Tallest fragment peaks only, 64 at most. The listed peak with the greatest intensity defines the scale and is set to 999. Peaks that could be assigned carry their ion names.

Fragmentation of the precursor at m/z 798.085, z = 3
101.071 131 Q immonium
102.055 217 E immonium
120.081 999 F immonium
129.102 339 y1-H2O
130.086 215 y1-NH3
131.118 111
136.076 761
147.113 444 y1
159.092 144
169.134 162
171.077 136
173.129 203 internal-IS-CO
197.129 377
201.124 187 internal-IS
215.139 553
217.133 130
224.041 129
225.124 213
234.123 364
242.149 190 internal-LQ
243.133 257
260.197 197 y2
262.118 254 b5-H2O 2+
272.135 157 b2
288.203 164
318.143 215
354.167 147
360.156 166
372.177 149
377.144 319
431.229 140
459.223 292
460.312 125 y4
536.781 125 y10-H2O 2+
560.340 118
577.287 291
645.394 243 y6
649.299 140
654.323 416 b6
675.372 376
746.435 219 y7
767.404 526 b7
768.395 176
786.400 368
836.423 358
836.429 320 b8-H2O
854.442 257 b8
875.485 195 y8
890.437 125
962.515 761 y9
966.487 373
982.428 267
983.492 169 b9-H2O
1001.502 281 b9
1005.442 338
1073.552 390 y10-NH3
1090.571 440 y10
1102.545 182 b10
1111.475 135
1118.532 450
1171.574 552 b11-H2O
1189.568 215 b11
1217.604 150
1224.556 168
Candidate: RDPDGLISFTSLQSETGQSLLK - high
Mods: none
Elemental formula: C103H170N28O37
Calculated mass: 2391.2282 Da
Intensity explained: 51%
Bonds covered: 15 of 21
Protein's organism: Bacillus subtilis
Stretches of unproven order: R1-D2, P3-L6, G17-Q18, S19-L20

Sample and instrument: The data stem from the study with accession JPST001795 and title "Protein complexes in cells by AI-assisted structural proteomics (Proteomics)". Material from Bacillus subtilis subsp. subtilis str. 168 was analysed. In-cell crosslinking mass spectrometry (DSSO crosslinker) and co-fractionation mass spectrometry were combined to identify protein–protein interactions in Bacillus subtilis 168. The interactions were then modelled with AlphaFold-Multimer. A whole-cell label-free proteome of untreated cells was used to estimate protein abundance. Cells lysed with lysozyme and sonication, proteins precipitated with chloroform/methanol, reduced, alkylated with acrylamide and digested with LysC/trypsin, then cleaned on C18 StageTips; 90 min reversed-phase nanoLC on a Q Exactive HF with HCD. Sample conditions: strain: 168. The peptides come from proteins digested with trypsin.